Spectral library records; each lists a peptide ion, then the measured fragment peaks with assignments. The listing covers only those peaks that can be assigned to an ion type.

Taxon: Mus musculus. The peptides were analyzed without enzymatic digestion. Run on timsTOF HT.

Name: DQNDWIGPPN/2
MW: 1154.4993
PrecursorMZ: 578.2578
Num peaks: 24
230.111 376 y(2)
244.091 74 b(2)
252.133 73 int(GPP)
310.140 129 y(3)-NH3
327.165 999 y(3)
330.139 39 a(3)
358.135 79 b(3)
367.157 35 y(4)-NH3
384.188 878 y(4)
416.155 31 int(NDW)
456.135 99 b(4)-NH3
473.162 633 b(4)
497.270 130 y(5)
631.247 259 a(5)
641.231 63 b(5)-H2O
642.215 263 b(5)-NH3
659.245 482 b(5)
754.322 59 b(6)-H2O
772.327 196 b(6)
811.335 96 b(7)-H2O
812.323 166 b(7)-NH3
829.351 209 b(7)
909.367 39 b(8)-NH3
926.402 36 b(8)
Confidence in the match: high, 99%